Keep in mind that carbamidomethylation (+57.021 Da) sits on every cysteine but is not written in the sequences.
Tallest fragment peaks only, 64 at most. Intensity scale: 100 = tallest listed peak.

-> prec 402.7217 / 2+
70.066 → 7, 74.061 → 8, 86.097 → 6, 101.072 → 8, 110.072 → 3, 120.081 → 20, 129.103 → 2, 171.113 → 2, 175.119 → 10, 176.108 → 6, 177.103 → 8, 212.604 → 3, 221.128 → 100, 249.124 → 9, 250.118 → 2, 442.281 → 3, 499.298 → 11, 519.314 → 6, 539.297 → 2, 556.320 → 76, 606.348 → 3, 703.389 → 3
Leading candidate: TFGGPGIR (99%)
Modified residues: none | Calculated mass: 803.4290 Da | Intensity explained: 86% | Cleavages seen: 5 of 7 | Neutral mass: 803.429 Da
Matched peaks: immonium P = 70.066 | a1+ = 74.061 | immonium L/I = 86.097 | immonium F = 120.081 | internal GI = 171.113 | y1+ = 175.119 | a2+ = 221.128 | b2+ = 249.124 | y4+ = 442.281 | y5+ = 499.298 | y6-NH3+ = 539.297 | y6+ = 556.320 | y7+ = 703.389

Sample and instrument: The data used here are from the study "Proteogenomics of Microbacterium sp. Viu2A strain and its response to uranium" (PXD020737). Sample: Microbacterium sp. Shotgun proteomics of the bacterium Microbacterium sp. Viu2A exposed to 10 µM uranyl nitrate versus an unexposed control. Cells were sampled 30 min, 4 h and 24 h after exposure, and proteins were identified against a database derived from the strain's complete genome. Conditions of this sample: strain: Viu2A. Proteolysis: trypsin. The instrument in this experiment was Q Exactive HF.